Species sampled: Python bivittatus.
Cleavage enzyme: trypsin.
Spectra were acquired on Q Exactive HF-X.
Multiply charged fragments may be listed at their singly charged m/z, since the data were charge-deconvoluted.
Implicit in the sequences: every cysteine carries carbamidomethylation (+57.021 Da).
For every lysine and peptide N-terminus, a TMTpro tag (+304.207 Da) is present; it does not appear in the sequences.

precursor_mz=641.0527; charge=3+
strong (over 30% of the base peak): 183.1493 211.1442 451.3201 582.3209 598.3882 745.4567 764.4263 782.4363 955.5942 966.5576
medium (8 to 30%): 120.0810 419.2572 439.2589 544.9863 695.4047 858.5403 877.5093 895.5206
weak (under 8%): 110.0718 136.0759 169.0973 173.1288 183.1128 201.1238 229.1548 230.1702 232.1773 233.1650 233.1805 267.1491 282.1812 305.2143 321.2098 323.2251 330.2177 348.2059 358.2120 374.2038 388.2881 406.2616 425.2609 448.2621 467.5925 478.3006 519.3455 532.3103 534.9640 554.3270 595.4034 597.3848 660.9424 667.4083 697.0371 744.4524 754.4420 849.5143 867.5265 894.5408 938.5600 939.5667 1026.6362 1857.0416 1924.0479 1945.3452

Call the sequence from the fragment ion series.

Charge 3+ and m/z 641.0527 put the neutral mass of the precursor at 1920.136 Da.

The y-ion series, read from the C-terminus, with a start of 19.018 (water plus a proton):
y1 451.3201: +432.3023 = K(+304.21)
y2 598.3882: +147.0681 = F
y3 745.4567: +147.0685 = F
y4 858.5403: +113.0836 = L/I
y5 955.5942: +97.0539 = P
y6 1026.6362: +71.0420 = A
Subtract the last y ion from the whole peptide (MH+): 894.51 = residues left unassigned

b ladder (N-terminus first), start = proton (1.007):
b1 419.2572: +418.2499 = N with the terminal +304.21
b2 582.3209: +163.0637 = Y
b3 695.4047: +113.0838 = L/I
b4 782.4363: +87.0316 = S
b5 895.5206: +113.0843 = L/I
b6 966.5576: +71.0370 = A

Peptide: NYLSLAPLFFK | calculated mass: 1920.137 Da. Note that the steps do not separate L from I.

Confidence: confident, 99%
What each peak is:
* 451.3201 = y_1
* 598.3882 = y_2
* 745.4567 = y_3
* 858.5403 = y_4
* 955.5942 = y_5
* 478.3006 = y_5++
* 1026.6362 = y_6
* 419.2572 = b_1
* 582.3209 = b_2
* 695.4047 = b_3
* 782.4363 = b_4
* 895.5206 = b_5
* 966.5576 = b_6
* 938.5600 = y_5-NH3
* 764.4263 = b_4-H2O
* 877.5093 = b_5-H2O
* 554.3270 = a_2
* 667.4083 = a_3
* 754.4420 = a_4
* 867.5265 = a_5
* 169.0973 = int AP
* 173.1288 = int LS-CO
* 183.1128 = int LS-H2O
* 183.1493 = int PL-CO
* 201.1238 = int LS
* 211.1442 = int PL
* 282.1812 = int LAP
* 358.2120 = int PLF
* 120.0810 = immonium F
* 136.0759 = immonium Y
* 305.2143 = intact tag
* 939.5667 = y_5-NH3 M+1